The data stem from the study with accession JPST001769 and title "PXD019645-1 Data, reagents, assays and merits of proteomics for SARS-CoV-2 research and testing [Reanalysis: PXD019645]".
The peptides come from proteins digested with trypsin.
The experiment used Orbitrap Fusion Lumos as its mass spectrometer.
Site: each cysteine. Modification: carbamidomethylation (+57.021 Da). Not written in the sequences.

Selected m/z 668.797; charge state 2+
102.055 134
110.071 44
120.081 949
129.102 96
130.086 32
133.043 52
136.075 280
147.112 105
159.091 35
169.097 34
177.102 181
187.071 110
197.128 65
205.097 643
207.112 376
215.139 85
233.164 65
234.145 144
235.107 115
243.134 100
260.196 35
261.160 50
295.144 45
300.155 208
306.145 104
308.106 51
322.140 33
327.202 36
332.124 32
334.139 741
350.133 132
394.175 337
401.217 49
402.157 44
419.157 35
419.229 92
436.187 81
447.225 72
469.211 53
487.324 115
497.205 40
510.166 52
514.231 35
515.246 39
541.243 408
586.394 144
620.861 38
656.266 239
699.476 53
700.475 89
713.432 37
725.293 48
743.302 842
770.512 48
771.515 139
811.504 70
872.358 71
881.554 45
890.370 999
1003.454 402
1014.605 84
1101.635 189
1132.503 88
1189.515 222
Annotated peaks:
  147.112 y1
  234.145 y2
  394.175 y3
  541.243 y4
  656.266 y5
  743.302 y6
  890.370 y7
  1003.454 y8
  1132.503 y9
  1189.515 y10
  205.097 b2
  334.139 b3
  447.225 b4
  129.102 y1-H2O
  130.086 y1-NH3
  725.293 y6-H2O
  872.358 y7-H2O
  177.102 a2
  306.145 a3
  419.229 a4
  187.071 internal-GE
  207.112 internal-FS-CO
  215.139 internal-EL-CO
  233.164 internal-LF-CO
  235.107 internal-FS
  243.134 internal-EL
  261.160 internal-LF
  300.155 internal-GEL
  308.106 internal-FC
  332.124 internal-FSD-H2O
  350.133 internal-FSD
  497.205 internal-FSDF
  510.166 internal-SDFC
  102.055 E immonium
  120.081 F immonium
  133.043 C(cam) immonium
Match: FGELFSDFCSK (firm)
Modified residues: only the fixed ones; Formula: C61H85N13O19S; Theoretical neutral mass: 1335.5805 Da; Bond coverage: 10 of 10; Residues the ladder does not order: none